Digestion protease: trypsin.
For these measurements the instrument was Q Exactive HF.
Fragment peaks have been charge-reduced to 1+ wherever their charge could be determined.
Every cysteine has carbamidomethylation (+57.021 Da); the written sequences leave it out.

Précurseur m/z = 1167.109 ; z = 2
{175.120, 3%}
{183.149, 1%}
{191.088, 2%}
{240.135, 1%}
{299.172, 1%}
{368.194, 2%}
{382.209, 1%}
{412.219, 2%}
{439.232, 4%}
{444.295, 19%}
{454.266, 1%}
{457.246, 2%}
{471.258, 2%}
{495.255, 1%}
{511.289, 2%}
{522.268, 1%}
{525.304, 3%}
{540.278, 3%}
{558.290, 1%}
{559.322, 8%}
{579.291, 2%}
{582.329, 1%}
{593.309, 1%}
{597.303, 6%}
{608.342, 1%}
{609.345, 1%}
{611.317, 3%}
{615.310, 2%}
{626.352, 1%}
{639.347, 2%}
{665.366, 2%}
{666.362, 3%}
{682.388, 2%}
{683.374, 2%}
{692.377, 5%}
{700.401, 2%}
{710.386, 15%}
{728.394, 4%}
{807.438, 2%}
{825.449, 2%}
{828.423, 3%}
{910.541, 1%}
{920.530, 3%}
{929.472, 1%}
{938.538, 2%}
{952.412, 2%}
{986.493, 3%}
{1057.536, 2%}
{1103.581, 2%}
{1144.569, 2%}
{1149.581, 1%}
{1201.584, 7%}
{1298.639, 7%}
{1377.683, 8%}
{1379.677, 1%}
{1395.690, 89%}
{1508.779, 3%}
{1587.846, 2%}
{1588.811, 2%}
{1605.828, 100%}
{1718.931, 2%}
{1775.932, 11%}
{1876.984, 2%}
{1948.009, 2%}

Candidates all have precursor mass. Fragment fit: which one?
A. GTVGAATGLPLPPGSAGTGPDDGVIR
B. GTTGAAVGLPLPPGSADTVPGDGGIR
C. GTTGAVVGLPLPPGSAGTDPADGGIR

A: GTVGAATGLPLPPGSAGTGPDDGVIR. b and y ions that find a matching peak: 22 for A, 16 for B and 1 for C.

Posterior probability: 99%
Annotated peaks: y17 = 1605.83, y15 = 1395.69, y4 = 444.30, b9-H2O = 710.39, y19 = 1775.93, y5 = 559.32, y15-H2O = 1377.68, y14 = 1298.64, y13 = 1201.58, b8-H2O = 597.30, b6-H2O = 439.23, b9 = 728.39, y10 = 986.49, b7-H2O = 540.28, y8 = 828.42, b11-H2O = 920.53, y16 = 1508.78, y1 = 175.12, b11 = 938.54, y20 = 1876.98, b8 = 615.31, b10-H2O = 807.44, y12 = 1144.57, y17-NH3 = 1588.81, a9 = 700.40, b5-H2O = 368.19, b10 = 825.45, y21 = 1948.01, b6 = 457.25, y11 = 1057.54, y9 = 929.47, a11 = 910.54, b3-H2O = 240.14, b7 = 558.29, int VGAA = 299.17